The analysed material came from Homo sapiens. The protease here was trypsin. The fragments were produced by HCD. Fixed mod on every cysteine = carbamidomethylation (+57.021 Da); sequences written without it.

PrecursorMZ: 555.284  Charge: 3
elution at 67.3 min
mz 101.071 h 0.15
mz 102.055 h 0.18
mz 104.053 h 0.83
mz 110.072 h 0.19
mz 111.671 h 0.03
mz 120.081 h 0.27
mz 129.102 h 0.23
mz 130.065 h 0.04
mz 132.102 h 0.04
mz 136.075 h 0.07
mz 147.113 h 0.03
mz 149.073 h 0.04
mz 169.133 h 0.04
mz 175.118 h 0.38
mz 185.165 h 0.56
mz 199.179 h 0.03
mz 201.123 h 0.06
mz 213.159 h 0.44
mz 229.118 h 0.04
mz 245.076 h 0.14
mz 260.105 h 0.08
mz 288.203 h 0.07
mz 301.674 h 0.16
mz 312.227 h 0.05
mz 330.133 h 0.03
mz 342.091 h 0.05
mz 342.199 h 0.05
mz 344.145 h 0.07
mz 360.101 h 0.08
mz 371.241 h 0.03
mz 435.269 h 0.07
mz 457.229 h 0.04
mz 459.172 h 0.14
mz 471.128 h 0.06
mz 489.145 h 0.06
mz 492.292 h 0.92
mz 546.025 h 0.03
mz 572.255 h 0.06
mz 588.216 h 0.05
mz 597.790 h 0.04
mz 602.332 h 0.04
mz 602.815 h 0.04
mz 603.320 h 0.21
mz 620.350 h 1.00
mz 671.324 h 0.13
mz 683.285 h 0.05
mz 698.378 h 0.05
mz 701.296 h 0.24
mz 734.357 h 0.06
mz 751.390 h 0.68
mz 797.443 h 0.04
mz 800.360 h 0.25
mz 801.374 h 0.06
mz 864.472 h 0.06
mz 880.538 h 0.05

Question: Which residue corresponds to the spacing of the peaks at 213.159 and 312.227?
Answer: A residue mass of 99.068, that of valine (V), matches the observed gap of 99.068.

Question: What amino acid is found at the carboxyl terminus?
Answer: Arginine, i.e. R.

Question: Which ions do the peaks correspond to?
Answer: 101.071 imm. Q; 102.055 imm. E; 104.053 imm. M; 120.081 imm. F; 175.118 y1; 185.165 a2; 201.123 internal VE-28; 213.159 b2; 229.118 internal VE; 245.076 internal ED; 260.105 internal MQ; 288.203 y2; 312.227 b3; 342.091 internal EDD-18; 342.199 internal LVE; 344.145 internal VED; 360.101 internal EDD; 435.269 y3; 457.229 internal LVED; 459.172 internal VEDD; 489.145 internal EDDE; 492.292 y4; 603.320 y5-17; 620.350 y5; 671.324 b6; 734.357 y6-17; 751.390 y6; 800.360 b7; 864.472 y7

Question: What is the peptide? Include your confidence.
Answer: VLVEDDEIMQGFIR [confident, 99%]

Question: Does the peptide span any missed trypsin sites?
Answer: Missed sites: 0.

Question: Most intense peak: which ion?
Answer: m/z 620.350, ion y5, the last 5 residues (QGFIR), charge 1+.

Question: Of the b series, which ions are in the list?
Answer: b2, b3, b6 and b7.